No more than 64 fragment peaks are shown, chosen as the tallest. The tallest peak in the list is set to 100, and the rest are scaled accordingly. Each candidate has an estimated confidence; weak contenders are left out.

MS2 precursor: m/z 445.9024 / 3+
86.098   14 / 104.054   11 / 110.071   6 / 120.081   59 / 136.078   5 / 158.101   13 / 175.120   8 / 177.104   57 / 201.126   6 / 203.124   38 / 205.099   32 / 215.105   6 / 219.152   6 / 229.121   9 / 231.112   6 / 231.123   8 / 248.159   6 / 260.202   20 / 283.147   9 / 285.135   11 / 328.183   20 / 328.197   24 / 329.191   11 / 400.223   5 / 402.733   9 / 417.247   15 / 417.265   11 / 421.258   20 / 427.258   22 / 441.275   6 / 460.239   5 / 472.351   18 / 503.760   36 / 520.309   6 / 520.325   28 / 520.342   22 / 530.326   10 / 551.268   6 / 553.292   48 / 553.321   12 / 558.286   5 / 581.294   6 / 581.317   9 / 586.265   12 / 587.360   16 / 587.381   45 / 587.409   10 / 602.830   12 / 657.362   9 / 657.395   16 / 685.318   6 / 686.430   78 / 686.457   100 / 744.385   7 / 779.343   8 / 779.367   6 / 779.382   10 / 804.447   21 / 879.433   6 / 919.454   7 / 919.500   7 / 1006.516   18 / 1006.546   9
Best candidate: MVVSDFHVFVR - secure
Mods: none
Chemical formula: C62H94N16O15S
Precursor mass error: +3.6 ppm
Explained intensity: 33%
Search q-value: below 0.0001
From protein: Monoglyceride lipase (MGLL, Q99685)
Interpreted peaks:
ion	m/z
imm M	104.054
imm H	110.071
imm F	120.081
y1	175.120
a2	203.124
b2	231.112
y5^2	329.191
y6^2	402.733
y3	421.258
y7^2	460.239
y8^2	503.760
y4	520.325
y9^2	553.292
b10^2	581.294
y10^2	602.830
y5	657.395
y6	804.447
y8	1006.516

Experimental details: This sample is of Homo sapiens origin. The peptides come from proteins digested with trypsin. The peptides were measured on TripleTOF 5600.